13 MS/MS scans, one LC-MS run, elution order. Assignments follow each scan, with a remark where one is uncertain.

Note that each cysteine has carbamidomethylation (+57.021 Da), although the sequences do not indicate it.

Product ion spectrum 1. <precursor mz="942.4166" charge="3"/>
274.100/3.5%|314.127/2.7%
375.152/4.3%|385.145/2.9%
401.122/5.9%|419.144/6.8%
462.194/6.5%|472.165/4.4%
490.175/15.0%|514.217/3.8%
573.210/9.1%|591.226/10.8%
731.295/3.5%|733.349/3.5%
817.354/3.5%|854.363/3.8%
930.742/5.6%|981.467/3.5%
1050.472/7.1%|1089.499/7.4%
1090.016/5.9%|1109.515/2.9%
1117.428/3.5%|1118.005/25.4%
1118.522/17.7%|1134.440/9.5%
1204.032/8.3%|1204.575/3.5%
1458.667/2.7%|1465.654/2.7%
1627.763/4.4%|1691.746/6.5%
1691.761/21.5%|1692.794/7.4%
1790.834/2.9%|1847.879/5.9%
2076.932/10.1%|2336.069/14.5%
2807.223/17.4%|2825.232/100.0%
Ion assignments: 854.363 is y7, 1050.472 is y9 +PV, 733.349 is y13++, 1691.761 is y15 +PE, 1790.834 is y16 +V, 1847.879 is y17 +G, 981.467 is y18++ +N, 2076.932 is y19 +D, 1089.499 is y20++ +T, 1118.005 is y21++ +G, 2336.069 is y22 +T, 1204.032 is y23++ +A, 419.144 is b4, 490.175 is b5 +A, 591.226 is b6 +T, 1134.440 is b12, 1109.515 is y21-NH3++, 401.122 is b4-H2O, 472.165 is b5-H2O, 573.210 is b6-H2O, 731.295 is b8-H2O, 1117.428 is b12-NH3, 2825.232 is prec, 375.152 is internal TSDA, 514.217 is internal PESAE
Match: DTSDATGTDNGVPESAEKPVQM[Oxidation]ETDSK
Confidence: strong
Competing matches: none found
Calculated monoisotopic mass: 2824.2193 Da; Mass error: +3.1 ppm

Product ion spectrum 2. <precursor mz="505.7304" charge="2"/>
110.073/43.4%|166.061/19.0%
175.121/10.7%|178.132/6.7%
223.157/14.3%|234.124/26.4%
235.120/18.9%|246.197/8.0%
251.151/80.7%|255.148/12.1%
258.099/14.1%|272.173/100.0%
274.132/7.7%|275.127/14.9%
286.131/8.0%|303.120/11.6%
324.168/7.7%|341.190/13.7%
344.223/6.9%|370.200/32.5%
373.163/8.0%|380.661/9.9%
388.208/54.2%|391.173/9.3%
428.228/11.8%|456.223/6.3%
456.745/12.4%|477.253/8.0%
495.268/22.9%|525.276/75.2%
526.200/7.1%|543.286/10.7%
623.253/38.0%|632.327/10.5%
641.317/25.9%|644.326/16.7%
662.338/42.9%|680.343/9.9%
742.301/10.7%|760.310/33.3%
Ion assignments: 175.121 is y1 +R, 272.173 is y2 +P, 526.200 is y4 +SS[Phospho], 623.253 is y5 +P, 760.310 is y6 +H, 380.661 is y6++, 251.151 is b2 +IH, 388.208 is b3 +H, 255.148 is y2-NH3, 341.190 is y3-H3PO4, 428.228 is y4-H3PO4, 525.276 is y5-H3PO4, 303.120 is y5-H2O++, 662.338 is y6-H3PO4, 742.301 is y6-H2O, 370.200 is b3-H2O, 641.317 is b6-H3PO4, 223.157 is a2, 456.745 is prec-H3PO4++, 235.120 is internal HP, 275.127 is internal HH, 110.073 is imm. H
Match: IHHPSS[Phospho]PR
Confidence: very strong
Competing matches: none found
Calculated monoisotopic mass: 1009.4495 Da; Mass error: -3.2 ppm

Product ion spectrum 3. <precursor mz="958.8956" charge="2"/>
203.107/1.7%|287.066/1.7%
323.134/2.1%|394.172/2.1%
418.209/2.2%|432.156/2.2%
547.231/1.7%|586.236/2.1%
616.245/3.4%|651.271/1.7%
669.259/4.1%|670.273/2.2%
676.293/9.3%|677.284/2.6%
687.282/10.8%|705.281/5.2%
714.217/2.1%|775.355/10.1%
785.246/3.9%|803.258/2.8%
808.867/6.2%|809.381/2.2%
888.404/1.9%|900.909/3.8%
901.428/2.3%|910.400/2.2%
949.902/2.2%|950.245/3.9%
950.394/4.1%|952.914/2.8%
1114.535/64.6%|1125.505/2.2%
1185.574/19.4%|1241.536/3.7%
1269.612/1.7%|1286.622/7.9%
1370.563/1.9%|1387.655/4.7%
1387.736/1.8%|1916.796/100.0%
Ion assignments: 418.209 is y3 +NER, 676.293 is y5 +EE, 775.355 is y6 +V, 1114.535 is y9 +PEL, 1185.574 is y10 +A, 1286.622 is y11 +T, 1387.655 is y12 +T, 203.107 is b2 +TT, 803.258 is b7, 1241.536 is b11, 1370.563 is b12 +E, 1269.612 is y11-NH3, 808.867 is y14-H3PO4++, 432.156 is b4-H3PO4, 714.217 is b6-H2O, 705.281 is b7-H3PO4, 785.246 is b7-H2O, 949.902 is prec-H2O++, 950.394 is prec-NH3++, 1916.796 is prec
Match: TTS[Phospho]CTTAPELVEENER
Confidence: strong
Competing matches: none found
Calculated monoisotopic mass: 1915.7871 Da; Mass error: -5.4 ppm

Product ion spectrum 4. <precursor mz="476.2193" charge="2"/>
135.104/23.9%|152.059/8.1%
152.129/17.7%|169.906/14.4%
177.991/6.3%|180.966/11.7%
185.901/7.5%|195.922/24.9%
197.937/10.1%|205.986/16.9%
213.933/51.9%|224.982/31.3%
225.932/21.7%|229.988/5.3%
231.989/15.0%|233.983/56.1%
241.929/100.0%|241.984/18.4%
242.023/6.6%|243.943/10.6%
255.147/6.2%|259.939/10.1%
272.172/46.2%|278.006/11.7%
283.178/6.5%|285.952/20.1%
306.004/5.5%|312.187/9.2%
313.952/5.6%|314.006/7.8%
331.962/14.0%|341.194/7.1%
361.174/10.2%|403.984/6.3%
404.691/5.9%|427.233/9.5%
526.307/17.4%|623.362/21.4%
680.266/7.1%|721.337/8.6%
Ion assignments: 272.172 is y2 +PR, 721.337 is y6, 361.174 is y6++, 404.691 is y7++ +S, 680.266 is b6, 255.147 is y2-NH3, 341.194 is y3-H3PO4, 526.307 is y5-H3PO4, 623.362 is y6-H3PO4, 312.187 is y6-H3PO4++, 427.233 is prec-H3PO4++, 283.178 is internal PGK
Match: [Acetyl]-TSPGKS[Phospho]PR
Confidence: very strong
Competing matches: none found
Calculated monoisotopic mass: 950.4223 Da; Mass error: +1.9 ppm

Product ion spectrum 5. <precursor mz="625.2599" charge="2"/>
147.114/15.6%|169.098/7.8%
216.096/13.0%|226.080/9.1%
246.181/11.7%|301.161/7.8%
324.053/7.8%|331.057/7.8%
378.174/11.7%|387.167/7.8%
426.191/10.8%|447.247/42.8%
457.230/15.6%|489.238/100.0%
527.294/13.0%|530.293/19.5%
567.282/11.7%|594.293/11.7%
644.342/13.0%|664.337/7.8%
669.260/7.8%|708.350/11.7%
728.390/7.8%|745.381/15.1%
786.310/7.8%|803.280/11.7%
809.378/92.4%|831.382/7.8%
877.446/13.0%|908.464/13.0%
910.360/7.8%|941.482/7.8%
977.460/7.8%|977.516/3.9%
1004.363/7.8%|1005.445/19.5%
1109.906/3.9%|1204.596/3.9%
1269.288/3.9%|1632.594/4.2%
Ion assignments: 147.114 is y1 +K, 246.181 is y2 +V, 594.293 is y5 +M[Oxidation]SN, 809.378 is y7 +TN, 908.464 is y8 +V, 530.293 is y5-CH4SO, 644.342 is y6-CH4SO, 745.381 is y7-CH4SO, 977.460 is y9-H2O, 489.238 is y9-H2O++, 324.053 is b3-H2O, 1005.445 is b10-H3PO4, 216.096 is internal TN
Match: S[Phospho]SSVTNM[Oxidation]SNVK
Confidence: weak
Competing matches: SSS[Phospho]VTNM[Oxidation]SNVK (very weak); SS[Phospho]SVTNM[Oxidation]SNVK (very weak)

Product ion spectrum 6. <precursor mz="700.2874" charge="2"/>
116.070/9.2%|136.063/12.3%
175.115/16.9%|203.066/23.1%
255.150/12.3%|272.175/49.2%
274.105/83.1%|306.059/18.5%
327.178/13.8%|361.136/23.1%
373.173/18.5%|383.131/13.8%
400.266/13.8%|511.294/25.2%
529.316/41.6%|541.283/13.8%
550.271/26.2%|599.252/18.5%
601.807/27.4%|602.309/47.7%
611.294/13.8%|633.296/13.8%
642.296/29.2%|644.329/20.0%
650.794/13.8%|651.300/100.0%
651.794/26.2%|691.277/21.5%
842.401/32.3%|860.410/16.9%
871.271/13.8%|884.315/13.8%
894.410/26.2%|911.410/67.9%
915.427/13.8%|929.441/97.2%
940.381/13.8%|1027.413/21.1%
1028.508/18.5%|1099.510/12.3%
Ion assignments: 272.175 is y2 +PR, 400.266 is y3 +K, 529.316 is y4 +E, 644.329 is y5 +D, 940.381 is y7 +S[Phospho]E, 1027.413 is y8 +S, 599.252 is y10++ +AV, 203.066 is b2 +SD, 274.105 is b3 +A, 373.173 is b4 +V, 871.271 is b8, 255.150 is y2-NH3, 511.294 is y4-H2O, 842.401 is y7-H3PO4, 929.441 is y8-H3PO4, 1028.508 is y9-H3PO4, 550.271 is y10-H3PO4++, 651.300 is prec-H3PO4++, 691.277 is prec-H2O++
Match: SDAVSS[Phospho]EDEKPR
Confidence: moderate
Competing matches: SDAVS[Phospho]SEDEKPR (very weak)
Source protein: Peptidyl-prolyl cis-trans isomerase CYP57 (CYP57, Q6Q152); Protein positions: 338-349; Species: Arabidopsis thaliana

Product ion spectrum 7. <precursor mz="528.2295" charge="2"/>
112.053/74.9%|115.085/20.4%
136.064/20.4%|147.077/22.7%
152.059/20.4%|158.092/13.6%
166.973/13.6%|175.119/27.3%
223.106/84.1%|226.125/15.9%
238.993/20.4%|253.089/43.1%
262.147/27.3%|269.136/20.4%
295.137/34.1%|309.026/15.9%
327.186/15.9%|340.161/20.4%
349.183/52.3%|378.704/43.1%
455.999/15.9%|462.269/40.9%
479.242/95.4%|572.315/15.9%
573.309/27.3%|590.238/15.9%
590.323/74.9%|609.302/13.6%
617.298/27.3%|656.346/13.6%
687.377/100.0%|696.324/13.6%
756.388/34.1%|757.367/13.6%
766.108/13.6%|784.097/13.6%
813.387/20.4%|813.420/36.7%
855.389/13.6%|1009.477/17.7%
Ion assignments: 175.119 is y1 +R, 262.147 is y2 +S, 349.183 is y3 +S, 462.269 is y4 +I, 590.323 is y5 +Q, 687.377 is y6 +P, 158.092 is y1-NH3, 572.315 is y5-H2O, 756.388 is y7-H3PO4, 378.704 is y7-H3PO4++, 813.420 is y8-H3PO4, 609.302 is b7-H3PO4, 696.324 is b8-H3PO4, 479.242 is prec-H3PO4++
Match: GSGS[Phospho]PQISSR
Confidence: very strong
Competing matches: none found
Calculated monoisotopic mass: 1054.4445 Da; Mass error: -0.0 ppm

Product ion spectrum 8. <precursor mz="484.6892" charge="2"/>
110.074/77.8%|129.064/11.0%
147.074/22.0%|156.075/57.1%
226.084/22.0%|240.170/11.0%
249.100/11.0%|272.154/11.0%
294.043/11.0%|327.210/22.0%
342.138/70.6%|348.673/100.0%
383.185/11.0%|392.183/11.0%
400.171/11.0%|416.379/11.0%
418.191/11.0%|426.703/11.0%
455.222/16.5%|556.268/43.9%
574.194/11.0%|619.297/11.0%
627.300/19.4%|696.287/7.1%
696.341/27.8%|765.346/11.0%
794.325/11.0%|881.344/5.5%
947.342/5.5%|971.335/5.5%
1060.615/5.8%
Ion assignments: 156.075 is y1 +H, 342.138 is y3 +GE, 455.222 is y4 +L, 556.268 is y5 +T, 627.300 is y6 +A, 392.183 is y8-H3PO4++
Match: SS[Phospho]SATLGEH
Confidence: weak
Competing matches: SSS[Phospho]ATLGEH (very weak); S[Phospho]SSATLGEH (very weak)

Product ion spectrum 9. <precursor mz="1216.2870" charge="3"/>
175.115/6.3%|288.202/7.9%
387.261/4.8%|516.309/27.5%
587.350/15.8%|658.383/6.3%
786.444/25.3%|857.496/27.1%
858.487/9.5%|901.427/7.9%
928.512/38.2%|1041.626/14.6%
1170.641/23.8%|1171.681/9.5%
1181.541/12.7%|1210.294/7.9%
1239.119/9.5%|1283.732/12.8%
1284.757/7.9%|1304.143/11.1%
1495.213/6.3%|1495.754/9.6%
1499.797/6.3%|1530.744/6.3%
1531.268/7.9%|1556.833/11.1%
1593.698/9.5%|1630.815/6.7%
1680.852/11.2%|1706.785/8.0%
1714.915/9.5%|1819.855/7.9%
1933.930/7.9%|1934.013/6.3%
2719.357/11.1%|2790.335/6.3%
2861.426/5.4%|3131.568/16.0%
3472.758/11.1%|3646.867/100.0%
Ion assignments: 288.202 is y2 +LR, 516.309 is y4 +EV, 587.350 is y5 +A, 658.383 is y6 +A, 786.444 is y7 +Q, 857.496 is y8 +A, 928.512 is y9 +A, 1170.641 is y11 +EI, 1283.732 is y12 +L, 1499.797 is y14 +SE, 1556.833 is y15 +G, 1714.915 is y17 +GT, 1593.698 is b16, 1706.785 is b17 +I, 1819.855 is b18 +L, 1239.119 is b25++, 2719.357 is b27 +EI, 2790.335 is b28 +A, 2861.426 is b29 +A, 1495.213 is b30++ +Q, 1530.744 is b31++ +A, 3131.568 is b32 +A, 1630.815 is b33++ +E, 3472.758 is b35 +VL, 901.427 is b18-H2O++, 1210.294 is prec-H2O+++
Match: GGYTISDDSSGNKPDVILIGTGSELEIAAQAAEVLR
Confidence: strong
Competing matches: none found
Calculated monoisotopic mass: 3645.8374 Da; Mass error: +0.5 ppm

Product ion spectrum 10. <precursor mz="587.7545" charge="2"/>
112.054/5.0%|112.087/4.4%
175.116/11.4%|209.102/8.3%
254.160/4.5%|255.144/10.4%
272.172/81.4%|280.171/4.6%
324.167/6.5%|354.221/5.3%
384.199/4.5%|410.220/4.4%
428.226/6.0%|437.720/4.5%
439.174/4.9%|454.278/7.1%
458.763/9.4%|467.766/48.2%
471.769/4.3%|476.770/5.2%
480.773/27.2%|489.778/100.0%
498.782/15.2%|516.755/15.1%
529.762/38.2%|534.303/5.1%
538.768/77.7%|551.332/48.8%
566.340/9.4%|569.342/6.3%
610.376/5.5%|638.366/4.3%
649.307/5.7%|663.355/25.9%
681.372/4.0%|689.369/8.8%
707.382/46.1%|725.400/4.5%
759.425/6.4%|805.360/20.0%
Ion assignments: 175.116 is y1 +R, 272.172 is y2 +P, 439.174 is y3 +S[Phospho], 649.307 is y5 +PI, 254.160 is y2-H2O, 255.144 is y2-NH3, 454.278 is y4-H3PO4, 551.332 is y5-H3PO4, 354.221 is y6-H3PO4++, 437.720 is y7-H3PO4++, 428.226 is b4-H3PO4, 638.366 is b6-H3PO4, 805.360 is b7-H3PO4, 538.768 is prec-H3PO4++, 112.087 is imm. R-NH3
Match: TTS[Phospho]RPIS[Phospho]PR
Confidence: moderate
Competing matches: T[Phospho]TSRPIS[Phospho]PR (very weak)

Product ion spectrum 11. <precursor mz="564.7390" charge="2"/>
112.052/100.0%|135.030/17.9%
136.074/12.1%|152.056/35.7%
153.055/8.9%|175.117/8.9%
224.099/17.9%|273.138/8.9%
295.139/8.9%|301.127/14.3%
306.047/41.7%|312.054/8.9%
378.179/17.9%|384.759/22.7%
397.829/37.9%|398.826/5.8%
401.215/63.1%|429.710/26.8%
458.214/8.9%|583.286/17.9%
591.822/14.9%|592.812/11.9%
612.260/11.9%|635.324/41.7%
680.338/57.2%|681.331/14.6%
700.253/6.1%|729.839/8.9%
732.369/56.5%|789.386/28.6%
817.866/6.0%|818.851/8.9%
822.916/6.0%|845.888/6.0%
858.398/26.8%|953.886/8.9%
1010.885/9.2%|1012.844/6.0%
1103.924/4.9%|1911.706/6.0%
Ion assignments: 175.117 is y1 +R, 401.215 is y3 +PE, 635.324 is y5 +AY, 732.369 is y6 +P, 789.386 is y7 +G, 858.398 is y8-H3PO4, 429.710 is y8-H3PO4++, 136.074 is imm. Y
Match: ATS[Phospho]GPAYPER
Confidence: very strong
Competing matches: none found
Calculated monoisotopic mass: 1127.4649 Da; Mass error: -1.2 ppm

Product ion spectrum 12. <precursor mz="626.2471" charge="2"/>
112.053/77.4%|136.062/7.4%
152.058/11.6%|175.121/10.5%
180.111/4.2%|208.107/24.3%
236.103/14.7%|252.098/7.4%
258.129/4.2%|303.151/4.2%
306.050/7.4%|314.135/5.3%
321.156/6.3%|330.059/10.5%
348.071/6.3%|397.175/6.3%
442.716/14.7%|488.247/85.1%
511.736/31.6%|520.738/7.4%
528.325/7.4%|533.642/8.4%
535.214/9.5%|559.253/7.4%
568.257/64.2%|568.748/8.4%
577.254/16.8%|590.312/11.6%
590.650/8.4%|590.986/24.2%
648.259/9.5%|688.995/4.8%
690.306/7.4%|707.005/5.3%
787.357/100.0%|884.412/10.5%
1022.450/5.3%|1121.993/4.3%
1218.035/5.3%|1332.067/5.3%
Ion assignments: 175.121 is y1 +R, 488.247 is y4 +PTD, 690.306 is y6 +SD, 787.357 is y7 +P, 884.412 is y8 +P, 442.716 is y8++, 520.738 is y10-H3PO4++, 577.254 is prec-H3PO4++, 314.135 is internal DPT, 397.175 is internal PPSD
Match: [Acetyl]-ASS[Phospho]PPSDPTDR
Confidence: moderate
Competing matches: [Acetyl]-AS[Phospho]SPPSDPTDR (very weak)

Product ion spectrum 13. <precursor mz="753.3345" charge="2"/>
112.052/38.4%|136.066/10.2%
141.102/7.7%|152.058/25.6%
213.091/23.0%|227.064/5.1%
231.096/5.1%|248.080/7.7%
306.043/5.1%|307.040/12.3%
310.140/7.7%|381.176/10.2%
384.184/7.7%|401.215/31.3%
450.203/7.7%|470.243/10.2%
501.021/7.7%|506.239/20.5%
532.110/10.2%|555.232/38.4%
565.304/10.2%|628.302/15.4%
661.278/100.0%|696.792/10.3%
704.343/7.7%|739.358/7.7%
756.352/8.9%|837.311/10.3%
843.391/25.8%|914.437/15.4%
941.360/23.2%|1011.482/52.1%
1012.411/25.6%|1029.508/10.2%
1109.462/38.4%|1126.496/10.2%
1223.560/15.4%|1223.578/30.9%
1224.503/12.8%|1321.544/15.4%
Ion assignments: 401.215 is y3 +PER, 941.360 is y8, 1012.411 is y9 +A, 1109.462 is y10 +P, 555.232 is y10++, 1224.503 is y11 +D, 1321.544 is y12 +P, 661.278 is y12++, 696.792 is y13++ +A, 565.304 is b6, 384.184 is y3-NH3, 470.243 is y4-H3PO4, 628.302 is y6-H3PO4, 756.352 is y7-H3PO4, 837.311 is y7-NH3, 843.391 is y8-H3PO4, 914.437 is y9-H3PO4, 1011.482 is y10-H3PO4, 506.239 is y10-H3PO4++, 1126.496 is y11-H3PO4, 1223.560 is y12-H3PO4, 704.343 is prec-H3PO4++, 310.140 is internal PDP, 381.176 is internal APDP
Match: LAPDPASQSAS[Phospho]PER
Confidence: strong
Competing matches: LAPDPASQS[Phospho]ASPER (very weak)
Calculated monoisotopic mass: 1504.6559 Da; Mass error: -1.0 ppm

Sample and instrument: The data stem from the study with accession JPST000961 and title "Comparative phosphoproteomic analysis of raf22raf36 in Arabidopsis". Taxonomy: Arabidopsis thaliana. Phosphopeptide-enriched protein digests from Arabidopsis plants analysed by LC-MS/MS on a TripleTOF 5600. Proteins were subjected to digestion with trypsin. Analysis was carried out on TripleTOF 5600.